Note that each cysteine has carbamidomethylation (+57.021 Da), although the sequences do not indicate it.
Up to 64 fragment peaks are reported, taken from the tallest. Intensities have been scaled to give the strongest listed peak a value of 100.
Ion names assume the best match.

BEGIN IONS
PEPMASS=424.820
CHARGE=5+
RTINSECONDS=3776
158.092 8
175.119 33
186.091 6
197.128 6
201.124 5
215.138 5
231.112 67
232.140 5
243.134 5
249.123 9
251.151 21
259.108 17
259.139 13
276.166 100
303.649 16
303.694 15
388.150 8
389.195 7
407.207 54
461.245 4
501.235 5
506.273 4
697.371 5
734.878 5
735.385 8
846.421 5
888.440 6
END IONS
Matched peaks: 175.119 -> y1 +R, 276.166 -> y2 +T, 407.207 -> y3 +M, 506.273 -> y4 +V, 158.092 -> y1-NH3, 259.139 -> y2-NH3, 389.195 -> y3-H2O, 259.108 -> b2-H2O, 388.150 -> b3-H2O, 501.235 -> b4-H2O, 888.440 -> b7-H2O, 734.878 -> b13-H2O 2+, 249.123 -> a2, 215.138 -> int EL-CO, 243.134 -> int EL, 251.151 -> int LH, 735.385 -> b13-H2O 2+ isotope
Candidate peptides:
#1 EFELLHHLATHTGQVMTR 60%

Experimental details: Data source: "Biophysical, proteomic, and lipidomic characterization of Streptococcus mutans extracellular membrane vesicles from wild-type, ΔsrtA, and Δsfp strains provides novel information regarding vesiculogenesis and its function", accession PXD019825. The origin of the sample is Streptococcus mutans serotype C. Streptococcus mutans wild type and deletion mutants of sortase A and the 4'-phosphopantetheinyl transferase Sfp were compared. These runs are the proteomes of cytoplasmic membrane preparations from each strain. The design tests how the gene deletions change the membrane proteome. Conditions of this sample: material: cytoplasmic membrane; medium: Terleckyj defined medium; genotype: wild type. Cleavage enzyme: trypsin. Data acquired on Q Exactive HF.